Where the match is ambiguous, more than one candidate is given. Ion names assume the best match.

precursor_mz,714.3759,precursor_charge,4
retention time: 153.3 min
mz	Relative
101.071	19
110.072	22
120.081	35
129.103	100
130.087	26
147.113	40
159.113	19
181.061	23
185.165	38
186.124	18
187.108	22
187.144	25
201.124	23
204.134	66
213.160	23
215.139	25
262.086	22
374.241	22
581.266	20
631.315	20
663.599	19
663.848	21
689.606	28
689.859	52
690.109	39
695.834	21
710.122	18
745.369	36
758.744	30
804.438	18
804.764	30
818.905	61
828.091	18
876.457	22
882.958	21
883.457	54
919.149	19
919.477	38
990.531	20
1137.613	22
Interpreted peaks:
ion	m/z
Imm-Q	101.071
Imm-H	110.072
Imm-F	120.081
y1-H2O	129.103
y1-NH3	130.087
y1	147.113
a2	159.113
internal VL-CO	185.165
y2-H2O	186.124
b2	187.108
internal LT-CO	187.144
y2	204.134
internal VL	213.160
internal LT	215.139
y4	374.241
b5	581.266
y12(2+)	631.315
y25(4+)	689.606
y25(4+)+i	689.859
y25(4+)+2i	690.109
y13(2+)	695.834
prec-NH3(4+)	710.122
y14(2+)	745.369
y21(3+)	758.744
y22(3+)	804.438
y15(2+)	818.905
b8	876.457
y16(2+)	882.958
y25(3+)	919.149
y25(3+)+i	919.477
y21(2+)	1137.613
Call: VSQEHPVVLTKFVEGAREVEMDAVGK, very high, 99%
Modified residues: none
Molecular formula: C125H204N34O40S
Calculated mass: 2853.4695 Da
Mass error: +1.8 ppm
Protein: Carbamoyl-phosphate synthase [ammonia], mitochondrial (CPS1, P31327)

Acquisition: Sampled organism(s): Homo sapiens. The protease used was trypsin. Tandem mass spectra were obtained by HCD.